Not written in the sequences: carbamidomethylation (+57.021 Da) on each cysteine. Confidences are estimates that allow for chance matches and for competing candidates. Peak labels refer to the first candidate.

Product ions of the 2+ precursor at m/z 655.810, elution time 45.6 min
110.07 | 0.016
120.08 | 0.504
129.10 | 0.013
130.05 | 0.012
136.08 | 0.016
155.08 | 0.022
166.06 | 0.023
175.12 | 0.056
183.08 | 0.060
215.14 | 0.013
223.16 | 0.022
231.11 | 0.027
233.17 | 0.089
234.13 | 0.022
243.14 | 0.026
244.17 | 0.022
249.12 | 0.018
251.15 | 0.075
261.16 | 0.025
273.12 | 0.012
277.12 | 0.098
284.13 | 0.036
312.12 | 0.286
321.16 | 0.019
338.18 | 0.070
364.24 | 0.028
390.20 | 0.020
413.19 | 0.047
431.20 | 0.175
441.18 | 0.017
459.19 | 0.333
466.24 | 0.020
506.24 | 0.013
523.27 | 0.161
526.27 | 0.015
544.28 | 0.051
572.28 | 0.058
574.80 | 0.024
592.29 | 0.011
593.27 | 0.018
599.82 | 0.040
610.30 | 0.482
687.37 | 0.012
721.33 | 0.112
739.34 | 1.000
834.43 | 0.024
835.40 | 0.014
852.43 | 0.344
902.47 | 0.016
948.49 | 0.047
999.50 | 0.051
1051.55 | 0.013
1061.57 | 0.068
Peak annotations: y1 175.12; y2 338.18; y3 466.24; y4 523.27; y5 610.30; y6 739.34; y7 852.43; y8 999.50; b2 183.08; b3 312.12; b4 459.19; b5 572.28; y2-NH3 321.16; y4-NH3 506.24; y5-H2O 592.29; y5-NH3 593.27; y6-H2O 721.33; y7-NH3 835.40; b4-H2O 441.18; a2 155.08; a3 284.13; a4 431.20; a5 544.28; IE-CO internal 215.14; FI-CO internal 233.17; IE internal 243.14; EF-CO internal 249.12; FI internal 261.16; SGQ internal 273.12; EF internal 277.12; EFI internal 390.20; F immonium 120.08; Y immonium 136.08
Top hit: (pyro)-QAEFIESGQYR, 0.99
Modifications: cyclisation to pyroglutamate on the N-terminus
Elemental formula: C58H83N15O20
Intensity explained: 88%
Cleavages seen: 9 of 10
Measured neutral mass: 1309.605 Da
Stretches of unproven order: Q1-A2

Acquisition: Organism: Homo sapiens. The spectra were recorded with HCD fragmentation.